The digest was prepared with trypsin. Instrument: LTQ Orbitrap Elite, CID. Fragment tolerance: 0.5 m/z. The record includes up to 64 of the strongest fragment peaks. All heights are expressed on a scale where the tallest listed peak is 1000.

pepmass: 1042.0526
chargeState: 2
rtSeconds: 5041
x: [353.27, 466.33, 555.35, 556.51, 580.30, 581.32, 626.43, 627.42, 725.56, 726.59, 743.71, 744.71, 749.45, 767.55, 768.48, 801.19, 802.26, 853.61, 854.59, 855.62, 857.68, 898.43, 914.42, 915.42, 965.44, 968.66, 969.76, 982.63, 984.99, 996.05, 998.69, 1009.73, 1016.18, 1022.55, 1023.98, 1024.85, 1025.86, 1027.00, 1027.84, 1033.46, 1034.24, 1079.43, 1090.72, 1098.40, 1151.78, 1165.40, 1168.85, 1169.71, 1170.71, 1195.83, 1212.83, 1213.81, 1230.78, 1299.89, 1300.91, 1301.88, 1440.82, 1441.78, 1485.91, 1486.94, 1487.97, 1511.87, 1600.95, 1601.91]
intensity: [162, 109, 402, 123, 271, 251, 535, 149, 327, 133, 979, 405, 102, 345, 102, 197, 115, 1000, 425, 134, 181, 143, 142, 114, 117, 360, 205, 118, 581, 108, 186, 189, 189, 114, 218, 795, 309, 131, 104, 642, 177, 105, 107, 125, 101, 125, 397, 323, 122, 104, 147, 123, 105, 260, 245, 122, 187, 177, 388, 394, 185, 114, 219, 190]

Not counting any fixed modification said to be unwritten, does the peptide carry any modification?
No modification to report.

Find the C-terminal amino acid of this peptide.
Arginine, symbol R.

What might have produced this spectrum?
QQLIDWMEADKVAGPLLR (confidence 0.99)

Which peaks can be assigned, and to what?
b3-NH3 353.27 | b4-NH3 466.33 | y5 555.35 | y5 iso1 556.51 | b5-H2O 580.30 | y6 626.43 | y6 iso1 627.42 | y7 725.56 | y7 iso1 726.59 | y13++ 743.71 | b6-NH3 767.55 | b6-NH3 iso1 768.48 | y14++ 801.19 | y8 853.61 | y8 iso1 854.59 | y15++ 857.68 | b7-NH3 898.43 | y16++ 914.42 | y9 968.66 | y9 iso1 969.76 | precursor-H2O++ 1033.46 | y11-NH3 1151.78 | y11 1168.85 | y11 iso1 1169.71 | b10 1230.78 | y12 1299.89 | y12 iso1 1300.91 | b12-NH3 1440.82 | b12-NH3 iso1 1441.78 | y13 1485.91 | y13 iso1 1486.94 | b13-NH3 1511.87 | y14 1600.95 | y14 iso1 1601.91

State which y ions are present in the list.
y5, y6, y7, y8, y9, y11, y12, y13, y14, y15 and y16.

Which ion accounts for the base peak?
The identity of the m/z 853.61 peak is y8: the last 8 residues (KVAGPLLR), charge 1+.

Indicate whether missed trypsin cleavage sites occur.
Yes, 1: after K11.